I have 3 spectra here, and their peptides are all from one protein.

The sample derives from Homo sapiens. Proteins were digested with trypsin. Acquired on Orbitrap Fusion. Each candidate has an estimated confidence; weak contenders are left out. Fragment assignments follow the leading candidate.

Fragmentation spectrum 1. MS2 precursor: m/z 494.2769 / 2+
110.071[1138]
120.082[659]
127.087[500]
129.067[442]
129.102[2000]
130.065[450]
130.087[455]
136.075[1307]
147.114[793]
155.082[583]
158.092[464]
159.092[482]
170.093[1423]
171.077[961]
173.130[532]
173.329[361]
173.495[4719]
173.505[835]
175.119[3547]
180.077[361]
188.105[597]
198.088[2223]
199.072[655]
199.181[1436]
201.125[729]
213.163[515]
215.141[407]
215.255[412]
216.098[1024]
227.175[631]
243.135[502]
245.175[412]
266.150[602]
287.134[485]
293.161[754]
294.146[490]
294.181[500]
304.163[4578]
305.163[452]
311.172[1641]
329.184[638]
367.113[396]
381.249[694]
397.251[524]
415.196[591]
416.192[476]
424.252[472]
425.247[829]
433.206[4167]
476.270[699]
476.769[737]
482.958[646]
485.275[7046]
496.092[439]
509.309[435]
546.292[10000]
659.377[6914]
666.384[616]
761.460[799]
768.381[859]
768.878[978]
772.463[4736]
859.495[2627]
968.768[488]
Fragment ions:
158.092 y1-NH3
173.130 internal-SL-CO
175.119 y1
188.105 a2
198.088 b2-H2O
199.072 b2-NH3
199.181 internal-LL-CO
201.125 internal-SL
215.141 internal-LE-CO
216.098 b2
227.175 internal-LL
243.135 internal-LE
287.134 y2-NH3
304.163 y2
311.172 b3-H2O
329.184 b3
415.196 y3-H2O
425.247 b4-NH3
433.206 y3
485.275 prec-H2O++
546.292 y4
659.377 y5
666.384 b6-H2O
772.463 y6
859.495 y7
Sequence: QSLLLEER
Match confidence: almost certain

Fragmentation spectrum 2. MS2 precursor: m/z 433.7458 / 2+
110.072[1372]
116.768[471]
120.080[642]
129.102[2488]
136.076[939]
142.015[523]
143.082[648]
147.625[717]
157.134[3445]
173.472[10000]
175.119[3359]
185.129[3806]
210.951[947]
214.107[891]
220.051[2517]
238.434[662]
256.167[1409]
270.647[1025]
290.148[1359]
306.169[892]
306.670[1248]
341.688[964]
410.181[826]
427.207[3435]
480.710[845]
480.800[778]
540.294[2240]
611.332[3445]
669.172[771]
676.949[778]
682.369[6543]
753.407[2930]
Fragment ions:
110.072 imm H
143.082 internal-AA
157.134 a2
175.119 y1
185.129 b2
256.167 b3
270.647 y4++
290.148 y2
306.169 y5++
341.688 y6++
410.181 y3-NH3
427.207 y3
540.294 y4
611.332 y5
682.369 y6
753.407 y7
Sequence: LAAAIHDR
Match confidence: almost certain

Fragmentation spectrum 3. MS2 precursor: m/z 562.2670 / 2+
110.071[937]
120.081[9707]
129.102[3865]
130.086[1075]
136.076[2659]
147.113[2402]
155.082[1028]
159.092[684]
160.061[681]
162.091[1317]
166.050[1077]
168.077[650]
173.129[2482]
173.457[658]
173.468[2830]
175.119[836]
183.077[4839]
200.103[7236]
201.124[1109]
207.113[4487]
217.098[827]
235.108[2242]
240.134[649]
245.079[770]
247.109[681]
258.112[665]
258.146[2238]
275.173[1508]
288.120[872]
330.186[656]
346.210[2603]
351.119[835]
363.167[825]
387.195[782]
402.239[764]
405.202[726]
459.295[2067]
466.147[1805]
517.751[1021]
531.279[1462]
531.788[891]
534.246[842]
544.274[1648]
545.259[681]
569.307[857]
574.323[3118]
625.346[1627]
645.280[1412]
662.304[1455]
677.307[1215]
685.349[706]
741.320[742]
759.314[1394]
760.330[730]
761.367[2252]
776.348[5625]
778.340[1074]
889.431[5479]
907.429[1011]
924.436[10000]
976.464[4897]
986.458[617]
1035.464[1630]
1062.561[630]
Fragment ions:
120.081 imm F
129.102 y1-H2O
130.086 y1-NH3
147.113 y1
207.113 a2
217.098 b2-H2O
235.108 b2
258.146 y2-H2O
330.186 b3-H2O
387.195 y3-H2O
405.202 y3
534.246 y4
645.280 y5-NH3
662.304 y5
759.314 y6-NH3
776.348 y6
889.431 y7
976.464 y8
Sequence: FSLNQEEEK
Match confidence: almost certain

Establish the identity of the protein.
Ankyrin repeat domain-containing protein 26 (ANKRD26, Q9UPS8).